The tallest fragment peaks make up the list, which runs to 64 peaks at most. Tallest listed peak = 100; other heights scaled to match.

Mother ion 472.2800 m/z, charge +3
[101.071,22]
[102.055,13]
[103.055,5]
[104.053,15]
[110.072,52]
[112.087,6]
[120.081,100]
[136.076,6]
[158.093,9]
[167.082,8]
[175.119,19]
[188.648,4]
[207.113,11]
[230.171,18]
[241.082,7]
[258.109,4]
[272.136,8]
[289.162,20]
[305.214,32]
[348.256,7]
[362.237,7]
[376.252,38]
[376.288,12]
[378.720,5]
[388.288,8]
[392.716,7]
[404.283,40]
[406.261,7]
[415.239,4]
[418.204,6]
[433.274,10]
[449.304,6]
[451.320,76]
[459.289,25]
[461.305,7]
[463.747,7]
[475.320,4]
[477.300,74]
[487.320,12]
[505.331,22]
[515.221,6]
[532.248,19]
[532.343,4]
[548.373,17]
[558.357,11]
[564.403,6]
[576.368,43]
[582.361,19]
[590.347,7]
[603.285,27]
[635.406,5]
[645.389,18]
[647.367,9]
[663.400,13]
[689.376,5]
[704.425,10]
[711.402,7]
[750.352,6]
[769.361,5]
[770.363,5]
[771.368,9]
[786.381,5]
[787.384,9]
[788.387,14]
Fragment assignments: 451.320 -> y1 +K[+304.2071]; 582.361 -> y2 +M; 711.402 -> y3 +E; 376.252 -> b1 +[+304.2071]-A; 477.300 -> b2 +T; 576.368 -> b3 +V; 704.425 -> b4 +Q; 459.289 -> b2-H2O; 558.357 -> b3-H2O; 348.256 -> a1; 449.304 -> a2; 548.373 -> a3; 101.071 -> immonium Q; 102.055 -> immonium E; 104.053 -> immonium M; 305.214 -> tag ion
Peptide: [+304.2071]-ATVQEMK[+304.2071], near certain
Modifications: a TMTpro tag on the N-terminus and a TMTpro tag on K7 | Chemical formula: C49[13C]14H109N11[15N]4O18S | Theoretical neutral mass: 1413.8147 Da | Precursor mass error: +2.5 ppm | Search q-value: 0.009 | Measured neutral mass: 1413.818 Da | Order not shown by the fragments: none

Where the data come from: Biological source: Arabidopsis thaliana. Sample conditions: material: seedlings; medium: MS solid medium. Peptides were generated by digestion with trypsin. Instrument: Q Exactive HF, HCD.